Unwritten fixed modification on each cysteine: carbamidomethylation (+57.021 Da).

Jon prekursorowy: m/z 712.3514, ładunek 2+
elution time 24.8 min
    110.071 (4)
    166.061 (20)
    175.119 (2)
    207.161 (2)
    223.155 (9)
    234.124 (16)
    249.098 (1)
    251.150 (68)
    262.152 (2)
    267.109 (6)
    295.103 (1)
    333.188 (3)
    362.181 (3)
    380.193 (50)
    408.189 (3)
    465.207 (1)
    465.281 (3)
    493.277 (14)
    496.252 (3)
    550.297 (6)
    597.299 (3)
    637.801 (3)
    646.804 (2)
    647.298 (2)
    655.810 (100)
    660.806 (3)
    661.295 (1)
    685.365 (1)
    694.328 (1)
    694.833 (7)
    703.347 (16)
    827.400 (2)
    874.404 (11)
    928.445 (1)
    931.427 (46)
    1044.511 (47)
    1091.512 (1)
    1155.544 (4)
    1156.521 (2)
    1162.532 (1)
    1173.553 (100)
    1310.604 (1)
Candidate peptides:
#1 IHELGYNTYASR (high, 99%)
PTMs: none
Formula: C63H94N18O20
Calculated mass: 1422.6892 Da
Mass error: -0.7 ppm
Share of listed intensity explained: 89%
Bonds covered: 10 of 11
Order not shown by the fragments: Y6-N7
Interpreted peaks: 175.119 [y1]; 262.152 [y2]; 333.188 [y3]; 496.252 [y4]; 597.299 [y5]; 874.404 [y7]; 931.427 [y8]; 1044.511 [y9]; 1173.553 [y10]; 1310.604 [y11]; 655.810 [y11(2+)]; 251.150 [b2]; 380.193 [b3]; 493.277 [b4]; 550.297 [b5]; 827.400 [b7]; 928.445 [b8]; 1091.512 [b9]; 1155.544 [y10-H2O]; 1156.521 [y10-NH3]; 646.804 [y11-H2O(2+)]; 647.298 [y11-NH3(2+)]; 362.181 [b3-H2O]; 223.155 [a2]; 465.281 [a4]; 703.347 [precursor-H2O(2+)]; 249.098 [internal HE-H2O]; 267.109 [internal HE]; 110.071 [imm H]

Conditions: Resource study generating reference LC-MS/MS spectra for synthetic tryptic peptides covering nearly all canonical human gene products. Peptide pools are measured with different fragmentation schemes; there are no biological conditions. Experimental condition: run type: standard. Fragmentation: HCD. The peptides are synthetic standards.